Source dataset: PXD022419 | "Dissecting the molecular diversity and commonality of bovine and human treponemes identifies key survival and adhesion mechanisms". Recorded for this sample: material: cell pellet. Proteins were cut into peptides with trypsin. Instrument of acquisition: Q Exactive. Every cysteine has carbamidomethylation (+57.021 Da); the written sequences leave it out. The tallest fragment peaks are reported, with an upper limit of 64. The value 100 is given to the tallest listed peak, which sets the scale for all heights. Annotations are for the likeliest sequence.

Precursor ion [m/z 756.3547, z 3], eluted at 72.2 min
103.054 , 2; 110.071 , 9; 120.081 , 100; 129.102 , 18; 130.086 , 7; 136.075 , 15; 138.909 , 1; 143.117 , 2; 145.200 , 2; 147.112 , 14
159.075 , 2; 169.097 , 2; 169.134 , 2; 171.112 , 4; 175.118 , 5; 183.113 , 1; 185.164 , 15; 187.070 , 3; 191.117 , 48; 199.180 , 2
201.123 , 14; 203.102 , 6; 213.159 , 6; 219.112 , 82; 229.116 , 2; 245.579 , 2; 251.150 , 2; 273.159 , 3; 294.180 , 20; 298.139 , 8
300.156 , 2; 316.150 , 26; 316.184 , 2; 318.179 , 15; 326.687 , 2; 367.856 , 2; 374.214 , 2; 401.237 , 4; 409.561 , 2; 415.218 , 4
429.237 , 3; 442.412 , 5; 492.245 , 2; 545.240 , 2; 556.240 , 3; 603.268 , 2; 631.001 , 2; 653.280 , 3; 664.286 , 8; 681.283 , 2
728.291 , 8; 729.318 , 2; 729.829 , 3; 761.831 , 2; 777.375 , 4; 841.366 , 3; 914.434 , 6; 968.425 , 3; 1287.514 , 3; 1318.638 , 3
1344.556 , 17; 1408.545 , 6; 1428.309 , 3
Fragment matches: y1 +K = 147.11 | y2 +F = 294.18 | y4 +M[+15.9949]D = 556.24 | y6 +GD = 728.29 | y7 +L = 841.37 | y12 = 1408.55 | b2 +FA = 219.11 | b3 +V = 318.18 | y1-H2O = 129.10 | y1-NH3 = 130.09 | y4-CH4SO = 492.25 | y6-CH4SO = 664.29 | y7-CH4SO = 777.38 | y8-CH4SO = 914.43 | y12-CH4SO = 1344.56 | a2 = 191.12 | internal AV-CO = 143.12 | internal GE-CO = 159.08 | internal AV = 171.11 | internal LS-H2O = 183.11 | internal VL-CO = 185.16 | internal GE = 187.07 | internal LS = 201.12 | internal VL = 213.16 | internal DI = 229.12 | internal HL = 251.15 | internal LSD-H2O = 298.14 | internal LGE = 300.16 | internal LSD = 316.15 | internal VLSD = 415.22 | immonium H = 110.07 | immonium F = 120.08
Top candidate: FAVLSDILGEEDHLGDM[+15.9949]DFK (prob. 90%)
Elemental formula: C100H151N23O35S
Precursor error: -1.8 ppm
Bonds covered: 8 of 19
Neutral mass: 2266.042 Da
Order not shown by the fragments: F1-A2, L4-L8, G9-H13, G15-D16, M17-D18